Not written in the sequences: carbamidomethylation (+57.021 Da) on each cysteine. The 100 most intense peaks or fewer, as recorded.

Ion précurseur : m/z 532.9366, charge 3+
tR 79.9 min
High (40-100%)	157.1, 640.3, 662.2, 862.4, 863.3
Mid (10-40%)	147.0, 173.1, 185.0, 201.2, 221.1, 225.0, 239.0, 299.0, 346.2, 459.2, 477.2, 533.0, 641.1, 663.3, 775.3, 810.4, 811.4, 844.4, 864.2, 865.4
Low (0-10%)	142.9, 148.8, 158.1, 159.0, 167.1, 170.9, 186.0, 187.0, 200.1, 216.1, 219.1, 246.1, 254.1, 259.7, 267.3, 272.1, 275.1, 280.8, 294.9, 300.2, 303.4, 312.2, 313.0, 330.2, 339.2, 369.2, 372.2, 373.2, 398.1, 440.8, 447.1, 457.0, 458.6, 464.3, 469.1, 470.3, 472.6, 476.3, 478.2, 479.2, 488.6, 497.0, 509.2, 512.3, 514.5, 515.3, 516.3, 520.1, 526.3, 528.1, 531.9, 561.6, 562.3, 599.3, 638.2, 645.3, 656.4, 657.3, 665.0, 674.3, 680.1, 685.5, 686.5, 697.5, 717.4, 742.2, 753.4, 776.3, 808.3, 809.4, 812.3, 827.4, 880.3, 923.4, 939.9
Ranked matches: {"NTTVEELGLYMAGAK": "firm"}
Elemental formula: C69H113N17O24S | Protein match: ABC transporter, ATP-binding protein (HMPREF0389_01013, D6GQN8) | Species: Filifactor alocis | Measured neutral mass: 1595.788 Da | Residues the ladder does not order: N1-T2, T3-E6, G13-A14
Fragment matches: 147.0 is y1, 216.1 is b2, 239.0 is y5^2+, 275.1 is y3, 299.0 is b3-18, 346.2 is y4, 459.2 is y5-18, 477.2 is y5, 478.2 is y5 13C, 640.3 is y6, 662.2 is b12^2+, 674.3 is b6, 753.4 is y7, 810.4 is y8, 811.4 is y8 13C, 844.4 is b8, 923.4 is y9

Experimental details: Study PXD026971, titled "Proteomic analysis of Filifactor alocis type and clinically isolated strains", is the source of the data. The sample material stems from Filifactor alocis. The sample: material: cells; medium: fastidious anaerobe agar; time: 3 days; extract: tryptic digest (PreOmics iST). Digestion enzyme: trypsin. Instrument: Orbitrap Fusion; fragmentation: HCD. MS2 resolution: low (0.5 m/z tolerance).